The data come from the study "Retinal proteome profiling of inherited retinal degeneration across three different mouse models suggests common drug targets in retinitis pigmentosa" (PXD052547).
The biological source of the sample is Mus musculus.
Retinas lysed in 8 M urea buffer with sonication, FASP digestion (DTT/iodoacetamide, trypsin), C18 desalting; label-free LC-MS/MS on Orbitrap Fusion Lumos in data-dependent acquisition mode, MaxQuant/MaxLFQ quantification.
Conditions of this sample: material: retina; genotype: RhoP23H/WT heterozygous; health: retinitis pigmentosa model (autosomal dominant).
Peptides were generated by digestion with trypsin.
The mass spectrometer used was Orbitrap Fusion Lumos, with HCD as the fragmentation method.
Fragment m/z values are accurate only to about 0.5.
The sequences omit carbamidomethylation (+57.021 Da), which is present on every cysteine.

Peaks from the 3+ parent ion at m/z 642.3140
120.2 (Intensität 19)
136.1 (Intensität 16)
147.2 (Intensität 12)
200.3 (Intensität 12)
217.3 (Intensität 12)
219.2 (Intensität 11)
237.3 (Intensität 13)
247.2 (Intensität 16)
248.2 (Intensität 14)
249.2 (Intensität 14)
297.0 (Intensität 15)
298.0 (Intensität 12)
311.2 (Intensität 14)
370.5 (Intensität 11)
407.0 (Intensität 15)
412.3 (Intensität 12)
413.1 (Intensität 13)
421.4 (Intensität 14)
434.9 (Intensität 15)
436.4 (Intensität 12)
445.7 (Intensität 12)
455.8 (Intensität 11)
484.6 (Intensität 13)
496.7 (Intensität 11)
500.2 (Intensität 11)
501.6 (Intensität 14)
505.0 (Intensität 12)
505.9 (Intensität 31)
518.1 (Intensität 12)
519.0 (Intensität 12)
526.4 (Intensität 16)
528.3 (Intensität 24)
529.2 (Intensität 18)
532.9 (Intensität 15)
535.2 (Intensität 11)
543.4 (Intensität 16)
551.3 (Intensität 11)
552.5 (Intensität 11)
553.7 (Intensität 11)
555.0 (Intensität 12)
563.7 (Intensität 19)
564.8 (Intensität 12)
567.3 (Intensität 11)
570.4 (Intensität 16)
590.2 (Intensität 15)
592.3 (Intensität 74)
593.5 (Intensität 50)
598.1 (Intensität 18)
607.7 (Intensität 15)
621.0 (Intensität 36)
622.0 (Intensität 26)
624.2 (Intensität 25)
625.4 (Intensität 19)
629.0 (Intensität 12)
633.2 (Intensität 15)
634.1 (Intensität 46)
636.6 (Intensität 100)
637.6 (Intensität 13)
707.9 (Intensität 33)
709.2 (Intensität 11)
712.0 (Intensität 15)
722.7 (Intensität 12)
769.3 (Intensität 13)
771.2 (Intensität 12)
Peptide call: AFEHLGNALTYDPANYK with an M+1 precursor
Certainty: 0.60
Could also be: AFEHLGNALTYDPAN(+0.98)YK (prob. 0.10)
Explained peaks for the first candidate: [(120.2, "Imm-F"), (136.1, "Imm-Y"), (147.2, "y(1)"), (219.2, "b(2)"), (592.3, "y(5)"), (769.3, "b(7)")]